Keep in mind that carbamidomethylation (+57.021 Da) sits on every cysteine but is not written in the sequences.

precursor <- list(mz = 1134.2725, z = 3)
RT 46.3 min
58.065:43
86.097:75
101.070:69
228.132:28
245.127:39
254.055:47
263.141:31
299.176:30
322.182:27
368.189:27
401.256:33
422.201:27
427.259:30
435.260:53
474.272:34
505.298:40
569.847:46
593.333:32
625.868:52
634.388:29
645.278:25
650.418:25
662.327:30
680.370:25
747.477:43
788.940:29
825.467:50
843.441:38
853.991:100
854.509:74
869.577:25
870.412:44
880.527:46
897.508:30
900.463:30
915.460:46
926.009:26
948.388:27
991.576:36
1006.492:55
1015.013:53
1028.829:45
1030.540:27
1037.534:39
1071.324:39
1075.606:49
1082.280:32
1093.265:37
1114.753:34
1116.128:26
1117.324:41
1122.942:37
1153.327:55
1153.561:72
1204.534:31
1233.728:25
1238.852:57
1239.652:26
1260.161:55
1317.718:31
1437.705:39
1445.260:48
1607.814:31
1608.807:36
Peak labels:
86.097 → imm(L/I)
101.070 → a1
322.182 → y2
435.260 → b4-17
593.333 → y5
634.388 → b6-18
662.327 → y11^2
680.370 → y6
747.477 → b7-18
843.441 → y7
1006.492 → y8
1153.561 → y9
1233.728 → b11-17
1437.705 → y12
1607.814 → y14
1608.807 → y14 iso1
Top hit: QPIIISIMLQLSQQLSGINAVFYYSTGIFR (prob. 0.90)
Theoretical neutral mass: 3399.8265 Da
Mass error: -9.1 ppm
Share of listed intensity explained: 27%
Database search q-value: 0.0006
Species: Equus caballus
Observed mass: 3399.796 Da

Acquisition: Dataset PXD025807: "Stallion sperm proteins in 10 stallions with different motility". The sample comes from Equus caballus. Sample details: material: spermatozoa; method: reversed-phase UHPLC, positive ESI, Q-TOF, auto MS/MS, label-free. The peptides come from proteins digested with trypsin. Peptide fragmentation: CID.